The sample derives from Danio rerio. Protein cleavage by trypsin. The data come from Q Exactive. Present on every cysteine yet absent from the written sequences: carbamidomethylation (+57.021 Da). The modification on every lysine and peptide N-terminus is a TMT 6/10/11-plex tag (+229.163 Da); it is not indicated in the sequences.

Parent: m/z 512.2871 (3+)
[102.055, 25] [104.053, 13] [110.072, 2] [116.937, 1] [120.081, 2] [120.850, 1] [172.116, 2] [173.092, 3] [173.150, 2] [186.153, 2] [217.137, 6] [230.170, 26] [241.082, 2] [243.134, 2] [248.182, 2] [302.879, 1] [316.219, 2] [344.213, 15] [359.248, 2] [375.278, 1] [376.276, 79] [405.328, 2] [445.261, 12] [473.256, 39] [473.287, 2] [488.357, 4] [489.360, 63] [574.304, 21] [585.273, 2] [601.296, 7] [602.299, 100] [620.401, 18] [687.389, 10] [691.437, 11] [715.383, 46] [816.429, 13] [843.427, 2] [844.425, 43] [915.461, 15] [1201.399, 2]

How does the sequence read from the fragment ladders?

Given a precursor m/z of 512.2871 and a charge of 3+, the neutral mass equals 1533.839 Da.

Starting from water plus a proton (19.018), the y series reads from the C-terminus:
y1 376.276: +357.258 = K(+229.16)
y2 489.360: +113.084 = L/I
y3 620.401: +131.041 = M
y4 691.437: +71.036 = A
What is left from the last y ion to MH+: 843.41 = a gap that this step does not resolve

With a proton (1.007) as the starting point, the b ladder from the N-terminus reads:
b1 344.213: +343.206 = N with the terminal +229.16
b2 473.256: +129.043 = E
b3 602.299: +129.043 = E
b4 715.383: +113.084 = L/I
b5 844.425: +129.042 = E
b6 915.461: +71.036 = A
Between the last b ion and the whole peptide (MH+ - H2O): 601.38 = a gap that this step does not resolve

Matched to NEELEAMIK, 1533.848 Da calc. The masses do not tell L from I, so that choice is not read from the ladders.

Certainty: almost certain
Marked peaks:
| m/z | ion |
|---|---|
| 102.055 | imm(E) |
| 104.053 | imm(M) |
| 230.170 | whole tag |
| 243.134 | int EL |
| 316.219 | a1 |
| 344.213 | b1 |
| 359.248 | y1-NH3 |
| 376.276 | y1 |
| 445.261 | a2 |
| 473.256 | b2 |
| 489.360 | y2 |
| 574.304 | a3 |
| 585.273 | b3-NH3 |
| 602.299 | b3 |
| 620.401 | y3 |
| 687.389 | a4 |
| 691.437 | y4 |
| 715.383 | b4 |
| 816.429 | a5 |
| 844.425 | b5 |
| 915.461 | b6 |